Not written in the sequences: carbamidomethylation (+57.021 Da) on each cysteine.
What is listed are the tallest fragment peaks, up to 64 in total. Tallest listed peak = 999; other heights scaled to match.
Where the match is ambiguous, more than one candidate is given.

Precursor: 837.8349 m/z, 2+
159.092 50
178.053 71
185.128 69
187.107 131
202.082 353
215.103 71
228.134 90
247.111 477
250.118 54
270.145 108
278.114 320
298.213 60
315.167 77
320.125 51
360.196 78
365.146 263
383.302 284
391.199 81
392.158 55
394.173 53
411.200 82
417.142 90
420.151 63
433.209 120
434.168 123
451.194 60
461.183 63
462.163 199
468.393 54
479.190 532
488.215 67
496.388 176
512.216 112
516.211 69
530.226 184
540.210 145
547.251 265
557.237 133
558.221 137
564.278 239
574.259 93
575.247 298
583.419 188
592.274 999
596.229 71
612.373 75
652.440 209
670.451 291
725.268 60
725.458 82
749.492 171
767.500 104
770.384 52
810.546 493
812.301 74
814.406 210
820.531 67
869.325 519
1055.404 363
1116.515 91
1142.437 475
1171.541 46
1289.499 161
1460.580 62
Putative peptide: DVGNFSWGSECCTR
Chance of being right: 99%
PTMs: only the fixed ones; Formula: C68H99N21O25S2; Explained intensity: 19%; Protein match: Small ribosomal subunit protein eS8 (Rps8, P62242); Location: 61-74; Species: Mus musculus; Neutral mass: 1673.655 Da; Stretches of unproven order: D1-V2, G3-N4, C11-R14
Ion assignments:
imm. W: 159.092
a2: 187.107
b2: 215.103
b5-17: 516.211
y4: 596.229
y5: 725.268
y6: 812.301
y7: 869.325
y8: 1055.404
y9: 1142.437
y10: 1289.499
y12: 1460.580

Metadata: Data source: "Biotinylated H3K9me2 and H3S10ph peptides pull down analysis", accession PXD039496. The biological material was derived from Mus musculus. Recorded for this sample: strain: EGFP-SSC cell line; material: spermatogonial stem cell lysate; time: 48 h differentiation co-culture; extract: biotin-streptavidin peptide pull-down, on-bead digest. Digestion enzyme: trypsin. For these measurements the instrument was Orbitrap Fusion Lumos. Fragment peaks have been charge-reduced to 1+ wherever their charge could be determined.